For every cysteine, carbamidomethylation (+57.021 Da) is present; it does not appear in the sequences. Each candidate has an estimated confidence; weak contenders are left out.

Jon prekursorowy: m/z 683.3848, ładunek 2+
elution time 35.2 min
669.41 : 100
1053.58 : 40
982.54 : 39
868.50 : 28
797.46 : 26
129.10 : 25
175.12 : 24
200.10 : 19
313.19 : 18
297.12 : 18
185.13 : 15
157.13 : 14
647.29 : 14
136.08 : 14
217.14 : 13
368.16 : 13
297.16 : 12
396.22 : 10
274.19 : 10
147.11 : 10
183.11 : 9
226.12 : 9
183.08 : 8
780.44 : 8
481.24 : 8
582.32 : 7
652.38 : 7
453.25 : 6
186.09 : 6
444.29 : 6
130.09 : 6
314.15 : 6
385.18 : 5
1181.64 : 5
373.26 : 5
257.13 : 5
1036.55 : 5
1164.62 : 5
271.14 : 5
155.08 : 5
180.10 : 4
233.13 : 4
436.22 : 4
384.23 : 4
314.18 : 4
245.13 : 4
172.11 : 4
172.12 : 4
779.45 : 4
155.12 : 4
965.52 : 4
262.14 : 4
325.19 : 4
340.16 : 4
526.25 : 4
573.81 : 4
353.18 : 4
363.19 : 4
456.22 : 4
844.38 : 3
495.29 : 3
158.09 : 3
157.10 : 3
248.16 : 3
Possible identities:
1. LAQANAQPQAVVR (very strong)
Modified residues: none
Calculated mass: 1364.7524 Da
Precursor error: +1.9 ppm
Intensity explained: 68%
Backbone bonds with an ion: 10 of 12
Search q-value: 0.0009
Protein's organism: Treponema denticola
Specificity: one end was not made by the enzyme
Marked peaks: 157.13 = a2 | 158.09 = y1-NH3 | 172.11 = AQ-CO internal | 175.12 = y1 | 185.13 = b2 | 186.09 = AN internal | 200.10 = AQ internal | 226.12 = QP internal | 257.13 = ANA internal | 271.14 = AQA internal | 274.19 = y2 | 297.16 = AQP internal | 313.19 = b3 | 314.15 = QAN internal | 373.26 = y3 | 384.23 = b4 | 385.18 = AQAN internal | 396.22 = PQAV internal | 444.29 = y4 | 481.24 = b5-NH3 | 495.29 = PQAVV internal | 652.38 = y6-NH3 | 669.41 = y6 | 780.44 = y7-NH3 | 797.46 = y7 | 868.50 = y8 | 965.52 = y9-NH3 | 982.54 = y9 | 1036.55 = y10-NH3 | 1053.58 = y10 | 1164.62 = y11-NH3 | 1181.64 = y11

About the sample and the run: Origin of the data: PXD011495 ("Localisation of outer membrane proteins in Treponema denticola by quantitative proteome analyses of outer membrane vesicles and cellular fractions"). Sample source (organism): Treponema denticola ATCC 35405. Recorded for this sample: strain: ATCC 35405. The sample was digested using trypsin. For these measurements the instrument was Q Exactive and fragmentation was done by HCD.